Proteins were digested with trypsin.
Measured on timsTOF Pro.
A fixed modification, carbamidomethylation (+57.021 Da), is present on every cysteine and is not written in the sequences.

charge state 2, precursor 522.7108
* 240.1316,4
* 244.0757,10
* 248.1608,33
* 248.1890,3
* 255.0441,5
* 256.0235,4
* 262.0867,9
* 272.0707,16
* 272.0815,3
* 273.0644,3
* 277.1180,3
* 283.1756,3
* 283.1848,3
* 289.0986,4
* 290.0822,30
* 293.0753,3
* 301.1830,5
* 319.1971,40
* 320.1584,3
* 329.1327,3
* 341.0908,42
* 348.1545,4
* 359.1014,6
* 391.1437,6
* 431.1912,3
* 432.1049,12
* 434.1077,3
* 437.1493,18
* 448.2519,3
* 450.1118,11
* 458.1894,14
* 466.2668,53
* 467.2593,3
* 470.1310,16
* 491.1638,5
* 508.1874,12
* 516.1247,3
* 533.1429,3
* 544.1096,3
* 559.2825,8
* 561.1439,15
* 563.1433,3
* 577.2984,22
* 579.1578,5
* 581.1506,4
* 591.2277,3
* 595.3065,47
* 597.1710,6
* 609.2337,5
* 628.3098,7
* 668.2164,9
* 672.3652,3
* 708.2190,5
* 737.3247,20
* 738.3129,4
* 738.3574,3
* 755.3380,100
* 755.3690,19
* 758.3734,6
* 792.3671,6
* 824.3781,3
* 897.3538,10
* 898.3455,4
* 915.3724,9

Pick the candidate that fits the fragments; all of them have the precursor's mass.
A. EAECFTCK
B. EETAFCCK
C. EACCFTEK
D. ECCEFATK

The answer is ECCEFATK, option D. Matched b and y ions stand at 2 for A, 2 for B, 3 for C and 10 for D.

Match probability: 0.99
Interpreted peaks: 248.1608 [y2], 262.0867 [a2], 272.0707 [b2-H2O], 277.1180 [int EF], 290.0822 [b2], 301.1830 [y3-H2O], 319.1971 [y3], 320.1584 [int FAT], 348.1545 [int EFA], 432.1049 [b3-H2O], 437.1493 [int CEF], 448.2519 [y4-H2O], 450.1118 [b3], 458.1894 [y7++], 466.2668 [y4], 508.1874 [int CEFA], 561.1439 [b4-H2O], 577.2984 [y5-H2O], 579.1578 [b4], 595.3065 [y5], 708.2190 [b5-H2O], 737.3247 [y6-H2O], 738.3129 [y6-NH3], 755.3380 [y6], 897.3538 [y7-H2O], 898.3455 [y7-NH3], 915.3724 [y7]